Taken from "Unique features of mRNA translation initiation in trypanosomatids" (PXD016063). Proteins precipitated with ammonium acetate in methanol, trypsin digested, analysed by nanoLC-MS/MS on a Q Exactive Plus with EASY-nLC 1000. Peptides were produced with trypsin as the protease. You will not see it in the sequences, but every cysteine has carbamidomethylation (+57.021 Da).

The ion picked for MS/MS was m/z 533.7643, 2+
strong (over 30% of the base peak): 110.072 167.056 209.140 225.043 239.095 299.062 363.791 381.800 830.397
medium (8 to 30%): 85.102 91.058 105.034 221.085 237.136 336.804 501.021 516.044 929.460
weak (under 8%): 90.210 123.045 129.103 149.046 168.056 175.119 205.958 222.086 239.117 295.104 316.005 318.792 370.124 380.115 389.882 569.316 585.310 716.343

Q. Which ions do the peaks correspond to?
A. y1 (175.119); y5 (569.316); y6 (716.343); y7 (830.397); y8 (929.460); b2 (237.136); a2 (209.140); immonium H (110.072)

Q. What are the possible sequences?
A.
* HVNM(ox)SGHIR (98%)

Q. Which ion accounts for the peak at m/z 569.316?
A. The annotation at m/z 569.316 is y5, which stands for the last 5 residues (SGHIR), charge 1+.